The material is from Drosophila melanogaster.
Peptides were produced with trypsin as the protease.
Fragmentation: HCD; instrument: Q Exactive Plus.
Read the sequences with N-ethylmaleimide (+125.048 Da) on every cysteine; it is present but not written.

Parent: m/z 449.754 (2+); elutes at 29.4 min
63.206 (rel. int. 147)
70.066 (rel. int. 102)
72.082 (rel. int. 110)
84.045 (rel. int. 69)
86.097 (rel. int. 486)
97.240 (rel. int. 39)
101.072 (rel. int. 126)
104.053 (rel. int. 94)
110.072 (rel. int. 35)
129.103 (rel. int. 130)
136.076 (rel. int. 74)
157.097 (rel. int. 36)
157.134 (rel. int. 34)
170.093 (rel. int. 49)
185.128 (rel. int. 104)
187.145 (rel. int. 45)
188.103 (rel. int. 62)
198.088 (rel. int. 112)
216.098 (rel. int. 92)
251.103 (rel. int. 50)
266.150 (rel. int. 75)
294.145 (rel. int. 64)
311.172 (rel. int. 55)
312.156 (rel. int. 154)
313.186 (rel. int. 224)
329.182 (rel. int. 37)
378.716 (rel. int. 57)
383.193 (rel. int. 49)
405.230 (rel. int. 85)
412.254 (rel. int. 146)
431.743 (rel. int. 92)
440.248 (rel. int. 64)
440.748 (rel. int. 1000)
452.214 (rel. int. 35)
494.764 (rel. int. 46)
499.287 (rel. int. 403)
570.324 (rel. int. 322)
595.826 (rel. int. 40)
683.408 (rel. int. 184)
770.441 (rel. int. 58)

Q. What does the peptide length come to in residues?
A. Length: 9 residues.

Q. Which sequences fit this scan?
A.
1. QSLASVGAR[Label:13C(6)15N(4)]	0.99

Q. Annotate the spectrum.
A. [(185.13, "y1"), (313.19, "y3"), (412.25, "y4"), (499.29, "y5"), (570.32, "y6"), (683.41, "y7"), (770.44, "y8"), (216.10, "b2"), (329.18, "b3"), (198.09, "b2-18"), (311.17, "b3-18"), (312.16, "b3-17"), (383.19, "b4-17"), (101.07, "a1"), (188.10, "a2"), (440.75, "prec-18^2+"), (129.10, "VG-28 internal"), (157.10, "VG internal"), (72.08, "imm V"), (84.05, "imm Q-17"), (86.10, "imm L/I")]

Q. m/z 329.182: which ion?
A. At m/z 329.182: b3, corresponding to the first 3 residues (QSL), charge 1+.